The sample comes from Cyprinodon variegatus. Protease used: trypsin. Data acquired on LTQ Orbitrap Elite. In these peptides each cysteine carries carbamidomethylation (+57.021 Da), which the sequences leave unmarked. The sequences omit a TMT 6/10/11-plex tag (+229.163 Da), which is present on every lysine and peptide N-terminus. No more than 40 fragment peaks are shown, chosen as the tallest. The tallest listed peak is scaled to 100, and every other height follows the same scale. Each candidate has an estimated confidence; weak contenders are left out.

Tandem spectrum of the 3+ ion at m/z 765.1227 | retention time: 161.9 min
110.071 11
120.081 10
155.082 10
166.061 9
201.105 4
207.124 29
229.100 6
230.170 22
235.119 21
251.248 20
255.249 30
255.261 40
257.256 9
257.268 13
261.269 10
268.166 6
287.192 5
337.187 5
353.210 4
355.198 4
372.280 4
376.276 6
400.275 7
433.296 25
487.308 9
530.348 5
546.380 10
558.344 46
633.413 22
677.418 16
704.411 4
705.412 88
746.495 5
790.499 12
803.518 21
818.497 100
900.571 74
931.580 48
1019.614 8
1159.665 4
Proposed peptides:
* GISAFLIPMPHPGLSLGK (0.99)
Modifications: only the fixed ones; Residues the ladder does not order: P8-M9, P10-H11
Interpreted peaks:
  376.276 y1
  433.296 y2
  546.380 y3
  633.413 y4
  746.495 y5
  803.518 y6
  900.571 y7
  287.192 b1
  400.275 b2
  487.308 b3
  558.344 b4
  705.412 b5
  818.497 b6
  931.580 b7
  1159.665 b9
  1019.614 y8-H2O
  372.280 a2
  530.348 a4
  677.418 a5
  790.499 a6
  155.082 PG internal
  201.105 PM-CO internal
  207.124 PH-CO internal
  229.100 PM internal
  235.119 PH internal
  268.166 PGL internal
  355.198 PGLS internal
  110.071 immonium H
  120.081 immonium F
  230.170 cleaved tag